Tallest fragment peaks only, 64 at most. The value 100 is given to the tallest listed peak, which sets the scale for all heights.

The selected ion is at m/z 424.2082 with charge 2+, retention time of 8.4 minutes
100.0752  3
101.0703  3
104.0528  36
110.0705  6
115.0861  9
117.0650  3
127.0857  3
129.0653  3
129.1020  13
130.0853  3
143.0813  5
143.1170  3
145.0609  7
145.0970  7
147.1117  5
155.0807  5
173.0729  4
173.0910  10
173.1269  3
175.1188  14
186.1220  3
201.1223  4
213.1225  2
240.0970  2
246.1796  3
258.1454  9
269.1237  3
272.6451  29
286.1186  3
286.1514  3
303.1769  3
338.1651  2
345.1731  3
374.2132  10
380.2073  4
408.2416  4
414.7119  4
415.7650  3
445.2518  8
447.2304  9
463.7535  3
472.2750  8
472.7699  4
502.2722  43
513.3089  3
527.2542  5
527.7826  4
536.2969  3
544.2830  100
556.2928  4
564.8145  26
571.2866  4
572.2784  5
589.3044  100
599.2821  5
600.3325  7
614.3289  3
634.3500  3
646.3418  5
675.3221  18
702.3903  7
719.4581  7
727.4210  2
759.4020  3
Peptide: ATMPGNTR
Est. probability: 0.95
Alternative assignments: none
Precursor error: +0.1 ppm | Intensity explained: 38% | Backbone bonds with an ion: 4 of 7 | Protein's organism: Akkermansia muciniphila
Peak annotations:
100.0752  3 [unknown]
101.0703  3 [unknown]
104.0528  36 [imm(M)]
110.0705  6 [unknown]
115.0861  9 [unknown]
117.0650  3 [unknown]
127.0857  3 [unknown]
129.0653  3 [unknown]
129.1020  13 [unknown]
130.0853  3 [unknown]
143.0813  5 [unknown]
143.1170  3 [unknown]
145.0609  7 [unknown]
145.0970  7 [a2]
147.1117  5 [unknown]
155.0807  5 [b2-H2O]
173.0729  4 [unknown]
173.0910  10 [b2]
173.1269  3 [unknown]
175.1188  14 [y1]
186.1220  3 [unknown]
201.1223  4 [unknown]
213.1225  2 [unknown]
240.0970  2 [unknown]
246.1796  3 [unknown]
258.1454  9 [unknown]
269.1237  3 [PGN internal]
272.6451  29 [y5^2+]
286.1186  3 [b3-H2O]
286.1514  3 [unknown]
303.1769  3 [unknown]
338.1651  2 [y6^2+]
345.1731  3 [unknown]
374.2132  10 [unknown]
380.2073  4 [unknown]
408.2416  4 [unknown]
414.7119  4 [unknown]
415.7650  3 [unknown]
445.2518  8 [unknown]
447.2304  9 [y4]
463.7535  3 [unknown]
472.2750  8 [unknown]
472.7699  4 [unknown]
502.2722  43 [unknown]
513.3089  3 [unknown]
527.2542  5 [y5-NH3]
527.7826  4 [unknown]
536.2969  3 [unknown]
544.2830  100 [y5]
556.2928  4 [unknown]
564.8145  26 [unknown]
571.2866  4 [unknown]
572.2784  5 [unknown]
589.3044  100 [unknown]
599.2821  5 [unknown]
600.3325  7 [unknown]
614.3289  3 [unknown]
634.3500  3 [unknown]
646.3418  5 [unknown]
675.3221  18 [y6]
702.3903  7 [unknown]
719.4581  7 [unknown]
727.4210  2 [unknown]
759.4020  3 [unknown]
Likely also present: SGLSGAAQR/2 at m/z 423.73, with 145.06 [b2], 258.15 [b3], 303.18 [y2], 374.21 [y3], 445.25 [y4], 502.27 [y5], 589.30 [y6], 702.39 [y7]

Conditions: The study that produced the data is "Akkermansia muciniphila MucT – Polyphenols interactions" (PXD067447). Sampled organism(s): Akkermansia muciniphila ATCC BAA-835. Experimental condition: strain: MucT (ATCC BAA-835); material: cells; medium: basal medium; treatment: vehicle control; time: 21 h. Protease: trypsin. Precursors were fragmented using HCD; instrument: Orbitrap Exploris 480.